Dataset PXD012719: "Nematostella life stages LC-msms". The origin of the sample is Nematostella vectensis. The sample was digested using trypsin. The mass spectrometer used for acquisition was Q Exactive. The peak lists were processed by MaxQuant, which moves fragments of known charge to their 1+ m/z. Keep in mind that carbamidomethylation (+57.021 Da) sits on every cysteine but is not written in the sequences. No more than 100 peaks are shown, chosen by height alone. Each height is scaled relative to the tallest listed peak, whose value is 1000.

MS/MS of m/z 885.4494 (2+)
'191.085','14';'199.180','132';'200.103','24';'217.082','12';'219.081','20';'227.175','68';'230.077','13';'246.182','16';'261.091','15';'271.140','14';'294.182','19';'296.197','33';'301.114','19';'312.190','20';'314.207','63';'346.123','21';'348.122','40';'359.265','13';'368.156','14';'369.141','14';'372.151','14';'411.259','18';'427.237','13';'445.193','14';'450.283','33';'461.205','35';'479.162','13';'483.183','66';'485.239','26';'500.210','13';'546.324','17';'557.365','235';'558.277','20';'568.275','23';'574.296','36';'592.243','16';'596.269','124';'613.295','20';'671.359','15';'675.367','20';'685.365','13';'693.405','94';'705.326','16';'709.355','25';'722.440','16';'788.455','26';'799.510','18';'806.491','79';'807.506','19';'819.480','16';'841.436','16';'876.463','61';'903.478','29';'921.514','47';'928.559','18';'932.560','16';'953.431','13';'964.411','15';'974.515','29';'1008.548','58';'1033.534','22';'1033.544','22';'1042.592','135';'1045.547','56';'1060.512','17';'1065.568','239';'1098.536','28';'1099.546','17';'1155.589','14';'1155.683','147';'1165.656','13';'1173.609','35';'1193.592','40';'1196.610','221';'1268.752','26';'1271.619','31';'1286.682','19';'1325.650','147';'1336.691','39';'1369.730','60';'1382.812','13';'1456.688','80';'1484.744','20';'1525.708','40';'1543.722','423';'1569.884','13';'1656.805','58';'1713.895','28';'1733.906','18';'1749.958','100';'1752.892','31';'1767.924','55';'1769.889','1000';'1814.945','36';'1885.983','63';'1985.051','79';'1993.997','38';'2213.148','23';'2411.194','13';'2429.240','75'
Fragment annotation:
450.283  y3
693.405  y6
806.491  y7
921.514  y8
1008.548  y9
1065.568  y10
1196.610  y11
1325.650  y12
1456.688  y13
1543.722  y14
1656.805  y15
227.175  b2
314.207  b3
574.296  b5
705.326  b6
964.411  b9
1525.708  y14-H2O
296.197  b3-H2O
427.237  b4-H2O
199.180  a2
1769.889  prec
348.122  SME internal
461.205  ISME internal
479.162  SMEM internal
Matches:
1. IISMEMGSDIGSVFKR - 99%
Elemental formula: C76H128N20O24S2
Calculated monoisotopic mass: 1768.8852 Da
Intensity explained: 54%
Backbone bonds with an ion: 11 of 15
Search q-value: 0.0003
Measured neutral mass: 1768.884 Da
Stretches of unproven order: G11-V13, F14-R16